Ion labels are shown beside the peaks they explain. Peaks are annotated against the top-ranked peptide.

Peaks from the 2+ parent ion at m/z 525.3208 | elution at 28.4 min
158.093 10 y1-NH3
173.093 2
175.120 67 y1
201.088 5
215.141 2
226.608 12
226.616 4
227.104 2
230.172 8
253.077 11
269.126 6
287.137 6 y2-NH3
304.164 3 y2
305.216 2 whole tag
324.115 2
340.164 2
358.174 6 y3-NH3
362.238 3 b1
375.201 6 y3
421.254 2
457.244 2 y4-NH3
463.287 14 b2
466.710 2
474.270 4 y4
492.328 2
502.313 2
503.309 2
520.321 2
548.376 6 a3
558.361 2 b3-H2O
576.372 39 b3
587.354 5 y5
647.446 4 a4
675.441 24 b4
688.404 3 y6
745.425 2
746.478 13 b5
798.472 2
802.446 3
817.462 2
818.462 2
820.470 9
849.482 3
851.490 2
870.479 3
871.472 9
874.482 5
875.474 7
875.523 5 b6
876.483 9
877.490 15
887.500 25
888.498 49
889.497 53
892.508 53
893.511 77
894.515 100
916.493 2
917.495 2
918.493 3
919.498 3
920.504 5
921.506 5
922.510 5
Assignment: (+304.21)-GTLVAER
Conf.: very strong
Next best: -
Modified residues: a TMTpro tag on the N-terminus
Chemical formula: C39[13C]7H81N11[15N]2O14
Matched intensity: 30%
Bond coverage: 6 of 6
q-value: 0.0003
Protein match: Coronin-1B (Coro1b, Q9WUM3)
Residues the ladder does not order: none

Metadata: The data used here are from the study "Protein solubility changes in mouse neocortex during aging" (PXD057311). Organism: Mus musculus. Neocortex tissue fractions run on short gels, in-gel trypsin digestion, TMT 18-plex labelling, pooling, basic pH reverse phase fractionation, nano C18 LC-MS/MS (90 min gradient) in data-dependent HCD mode on an Orbitrap. Experimental condition: run type: fraction series; material: neocortex; fraction: basic pH fraction 54. The enzyme used for digestion was trypsin. Fragmentation was carried out by HCD, with Orbitrap Exploris 480 as the instrument.